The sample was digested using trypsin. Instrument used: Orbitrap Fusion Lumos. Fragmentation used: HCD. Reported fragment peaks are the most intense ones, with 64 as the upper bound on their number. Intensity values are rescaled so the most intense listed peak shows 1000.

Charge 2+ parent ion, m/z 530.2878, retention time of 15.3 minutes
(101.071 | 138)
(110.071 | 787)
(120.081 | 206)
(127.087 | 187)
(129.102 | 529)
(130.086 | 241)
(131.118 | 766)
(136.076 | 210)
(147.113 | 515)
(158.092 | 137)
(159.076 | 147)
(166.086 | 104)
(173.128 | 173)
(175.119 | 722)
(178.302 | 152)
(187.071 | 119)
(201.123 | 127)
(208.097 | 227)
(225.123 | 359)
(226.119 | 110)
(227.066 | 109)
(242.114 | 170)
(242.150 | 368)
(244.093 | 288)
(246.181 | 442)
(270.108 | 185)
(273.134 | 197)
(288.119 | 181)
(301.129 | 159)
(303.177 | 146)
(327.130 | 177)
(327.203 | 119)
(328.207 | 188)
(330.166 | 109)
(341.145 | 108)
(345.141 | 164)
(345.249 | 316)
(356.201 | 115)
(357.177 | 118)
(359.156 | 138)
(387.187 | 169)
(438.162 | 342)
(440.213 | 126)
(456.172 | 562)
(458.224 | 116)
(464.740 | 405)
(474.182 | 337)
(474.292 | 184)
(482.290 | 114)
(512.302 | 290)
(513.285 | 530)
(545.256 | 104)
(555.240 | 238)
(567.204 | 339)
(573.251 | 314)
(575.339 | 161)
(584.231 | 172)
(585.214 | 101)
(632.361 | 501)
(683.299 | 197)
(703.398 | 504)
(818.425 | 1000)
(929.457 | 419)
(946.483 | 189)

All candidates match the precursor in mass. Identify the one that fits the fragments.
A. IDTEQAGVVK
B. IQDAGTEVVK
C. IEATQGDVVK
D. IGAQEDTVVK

Option B: IQDAGTEVVK.

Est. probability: 99%
Peaks accounted for:
imm Q	101.071
y1-H2O	129.102
y1-NH3	130.086
y1	147.113
b2-NH3	225.123
b2	242.150
internal-DAG	244.093
y2	246.181
internal-GTE-H2O	270.108
internal-GTE	288.119
internal-TEV	330.166
internal-DAGT	345.141
y3	345.249
b3	357.177
internal-AGTE	359.156
internal-GTEV	387.187
y9-H2O 2+	464.740
y4	474.292
y5	575.339
y6	632.361
y7	703.398
y8	818.425
y9-NH3	929.457
y9	946.483